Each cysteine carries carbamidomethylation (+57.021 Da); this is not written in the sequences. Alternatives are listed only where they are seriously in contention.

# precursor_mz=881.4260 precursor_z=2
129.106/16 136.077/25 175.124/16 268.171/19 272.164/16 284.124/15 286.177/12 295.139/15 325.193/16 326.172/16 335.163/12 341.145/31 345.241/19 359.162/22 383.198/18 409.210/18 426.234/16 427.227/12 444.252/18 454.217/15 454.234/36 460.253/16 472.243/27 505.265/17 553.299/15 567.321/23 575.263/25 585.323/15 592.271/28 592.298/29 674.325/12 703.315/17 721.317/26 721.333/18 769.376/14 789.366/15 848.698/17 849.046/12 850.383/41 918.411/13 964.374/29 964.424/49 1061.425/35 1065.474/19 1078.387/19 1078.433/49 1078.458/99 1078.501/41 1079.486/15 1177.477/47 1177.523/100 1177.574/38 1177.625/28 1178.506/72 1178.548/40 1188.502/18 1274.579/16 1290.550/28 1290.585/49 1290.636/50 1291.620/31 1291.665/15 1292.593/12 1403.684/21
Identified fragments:
* 286.177 = int(ATL)
* 341.145 = b4-H2O
* 359.162 = b4
* 454.234 = b5-H2O
* 472.243 = b5
* 505.265 = y4
* 567.321 = b6-H2O
* 575.263 = y5-NH3
* 585.323 = b6
* 592.298 = y5
* 703.315 = y6-H2O
* 721.333 = y6
* 850.383 = y7
* 964.424 = y8
* 1061.425 = y9-NH3
* 1078.458 = y9
* 1177.523 = y10
* 1290.636 = y11
* 1403.684 = y12
Shortlist:
1) GEATLIVNNEESGLCR - confident
Mods: only the fixed ones
Theoretical neutral mass: 1760.8363 Da
Mass error: +0.6 ppm
Matched intensity: 40%
Backbone bonds with an ion: 9 of 15
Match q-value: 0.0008
Source protein: TEP1-F (C7M84_021514, A0A3R7PBU1)
Position in protein: 394-409
Species: Penaeus vannamei

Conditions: The sample is from Penaeus vannamei. Sample conditions: material: hemolymph. The protease used was trypsin. Measurements were performed with TripleTOF 5600 as the instrument.